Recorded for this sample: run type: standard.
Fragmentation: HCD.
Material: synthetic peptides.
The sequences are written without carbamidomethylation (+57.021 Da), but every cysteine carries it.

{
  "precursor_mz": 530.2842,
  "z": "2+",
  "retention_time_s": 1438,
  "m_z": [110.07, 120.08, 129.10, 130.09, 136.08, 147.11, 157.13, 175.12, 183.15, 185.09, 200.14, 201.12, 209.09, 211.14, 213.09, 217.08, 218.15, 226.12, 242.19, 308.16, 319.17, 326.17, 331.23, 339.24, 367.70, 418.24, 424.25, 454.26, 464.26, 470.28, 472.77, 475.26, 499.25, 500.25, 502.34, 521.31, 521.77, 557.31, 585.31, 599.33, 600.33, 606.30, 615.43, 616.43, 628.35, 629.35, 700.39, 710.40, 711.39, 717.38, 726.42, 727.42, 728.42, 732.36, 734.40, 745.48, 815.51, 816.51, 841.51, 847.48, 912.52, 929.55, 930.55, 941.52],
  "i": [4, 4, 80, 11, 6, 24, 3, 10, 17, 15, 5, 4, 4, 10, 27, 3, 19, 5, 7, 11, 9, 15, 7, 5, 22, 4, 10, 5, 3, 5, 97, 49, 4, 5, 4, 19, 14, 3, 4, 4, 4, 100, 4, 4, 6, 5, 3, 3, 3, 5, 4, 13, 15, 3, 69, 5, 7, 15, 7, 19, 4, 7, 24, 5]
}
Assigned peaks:
| m/z | ion |
|---|---|
| 175.12 | y1 +R |
| 319.17 | y3 +GS |
| 418.24 | y4 +V |
| 475.26 | y5 +G |
| 606.30 | y6 +M |
| 734.40 | y7 +K |
| 367.70 | y7 2+ |
| 847.48 | y8 +L |
| 424.25 | y8 2+ |
| 472.77 | y9 2+ +P |
| 213.09 | b2 +DP |
| 326.17 | b3 +L |
| 454.26 | b4 +K |
| 585.31 | b5 +M |
| 464.26 | y9-NH3 2+ |
| 308.16 | b3-H2O |
| 185.09 | a2 |
| 557.31 | a5 |
| 521.77 | prec-NH3 2+ |
| 183.15 | internal PL-CO |
| 211.14 | internal PL |
| 242.19 | internal LK |
| 339.24 | internal PLK |
| 470.28 | internal PLKM |
Peptide matches: {"DPLKMGVGSR": 0.99}
Modifications: none | Residues whose order the peaks leave open: G8-S9